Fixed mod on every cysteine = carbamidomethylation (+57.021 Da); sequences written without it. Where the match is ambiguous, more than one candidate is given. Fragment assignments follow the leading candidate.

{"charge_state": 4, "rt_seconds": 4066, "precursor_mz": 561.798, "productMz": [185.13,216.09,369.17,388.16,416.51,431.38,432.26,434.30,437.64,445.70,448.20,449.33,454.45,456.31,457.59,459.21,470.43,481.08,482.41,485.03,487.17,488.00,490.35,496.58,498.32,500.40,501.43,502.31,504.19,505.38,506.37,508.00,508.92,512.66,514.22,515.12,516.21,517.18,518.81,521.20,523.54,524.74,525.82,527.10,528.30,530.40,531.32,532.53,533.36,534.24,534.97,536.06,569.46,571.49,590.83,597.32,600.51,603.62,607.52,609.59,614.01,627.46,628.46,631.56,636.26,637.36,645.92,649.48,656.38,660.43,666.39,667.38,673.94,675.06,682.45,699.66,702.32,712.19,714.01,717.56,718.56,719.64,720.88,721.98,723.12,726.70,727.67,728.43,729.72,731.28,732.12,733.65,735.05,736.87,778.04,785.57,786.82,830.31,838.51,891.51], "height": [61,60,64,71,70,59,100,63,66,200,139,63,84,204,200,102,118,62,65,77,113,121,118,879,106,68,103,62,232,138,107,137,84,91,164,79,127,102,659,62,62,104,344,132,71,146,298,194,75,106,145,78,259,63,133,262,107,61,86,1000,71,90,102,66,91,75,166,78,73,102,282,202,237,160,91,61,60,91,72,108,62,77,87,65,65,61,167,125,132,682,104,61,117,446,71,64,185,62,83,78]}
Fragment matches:
- 660.43: y(5)
- 496.58: y(8)++
- 609.59: y(10)++
- 673.94: y(11)++
- 731.28: y(12)++
- 838.51: y(14)++
- 456.31: b(4)
- 569.46: b(5)
- 656.38: b(6)
- 514.22: b(9)++
- 627.46: b(11)++
- 216.09: a(2)
Putative IDs:
1) DKIVISQNELLTDDDELKR 0.99
Share of listed intensity explained: 27%
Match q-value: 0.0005
Measured neutral mass: 2243.163 Da
Order taken from the database: D1-V4, T12-D14, D15-R19

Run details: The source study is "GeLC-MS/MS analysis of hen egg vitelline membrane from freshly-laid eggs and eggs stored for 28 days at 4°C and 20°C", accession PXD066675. Organism(s): Gallus gallus. Conditions of this sample: strain: Lohmann Tradition laying hens; material: egg vitelline membrane; time: 0 days (freshly laid); treatment: none (freshly laid). The digesting enzyme was trypsin. For these measurements the instrument was LTQ Orbitrap Velos. Fragment m/z values are accurate only to about 0.5.